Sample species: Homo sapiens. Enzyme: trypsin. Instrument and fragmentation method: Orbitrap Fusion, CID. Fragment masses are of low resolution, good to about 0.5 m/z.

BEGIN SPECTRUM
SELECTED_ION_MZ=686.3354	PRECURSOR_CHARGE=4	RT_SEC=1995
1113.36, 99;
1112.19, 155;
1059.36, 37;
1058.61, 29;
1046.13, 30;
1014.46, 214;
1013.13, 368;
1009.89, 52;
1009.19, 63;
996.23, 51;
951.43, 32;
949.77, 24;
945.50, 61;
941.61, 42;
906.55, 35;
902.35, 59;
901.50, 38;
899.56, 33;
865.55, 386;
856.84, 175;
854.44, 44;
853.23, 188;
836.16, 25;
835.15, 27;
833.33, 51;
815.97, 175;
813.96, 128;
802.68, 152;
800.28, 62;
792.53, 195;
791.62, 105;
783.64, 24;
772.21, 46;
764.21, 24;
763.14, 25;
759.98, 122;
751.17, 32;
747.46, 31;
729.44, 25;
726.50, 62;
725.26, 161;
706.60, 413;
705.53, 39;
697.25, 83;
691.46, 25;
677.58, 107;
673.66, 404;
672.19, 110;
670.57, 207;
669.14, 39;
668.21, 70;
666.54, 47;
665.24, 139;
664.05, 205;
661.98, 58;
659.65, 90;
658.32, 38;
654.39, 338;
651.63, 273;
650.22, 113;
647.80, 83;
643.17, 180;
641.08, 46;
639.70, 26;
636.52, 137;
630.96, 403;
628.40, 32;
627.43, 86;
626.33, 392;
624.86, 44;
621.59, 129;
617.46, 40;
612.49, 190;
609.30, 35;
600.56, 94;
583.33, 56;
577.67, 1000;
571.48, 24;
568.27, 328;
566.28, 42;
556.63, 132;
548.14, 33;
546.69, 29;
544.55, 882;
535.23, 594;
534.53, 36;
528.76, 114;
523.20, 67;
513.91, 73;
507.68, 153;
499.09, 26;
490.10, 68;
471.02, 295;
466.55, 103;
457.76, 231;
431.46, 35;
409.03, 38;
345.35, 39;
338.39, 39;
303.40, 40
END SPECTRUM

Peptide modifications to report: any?
Affirmative: a TMT 6/10/11-plex tag on the N-terminus, a TMT 6/10/11-plex tag on K4, oxidation on M8, carbamidomethylation on C12 and carbamidomethylation on C15.

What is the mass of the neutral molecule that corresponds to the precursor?
Subtract 1.00728 from the m/z and multiply the result by 4: 2741.312 Da.

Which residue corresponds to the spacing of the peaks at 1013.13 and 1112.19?
Delta = 99.06; match: valine (V) (residue mass 99.07).

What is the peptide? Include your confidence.
(+229.16)-DTHK(+229.16)PGEM(+15.99)PYVC(+57.02)QVC(+57.02)QYR, 99%

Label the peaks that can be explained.
mz,ion
544.55,b10+++
556.63,y8++
612.49,b7++
626.33,y4+
627.43,y4+ isotope
706.60,b14+++
725.26,y5+
815.97,b10++ or y12-H2O++
853.23,y6+ or y13++
865.55,b11++
1013.13,y7+
1112.19,y8+
1113.36,y8+ isotope

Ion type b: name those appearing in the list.
b7, b10, b11 and b14.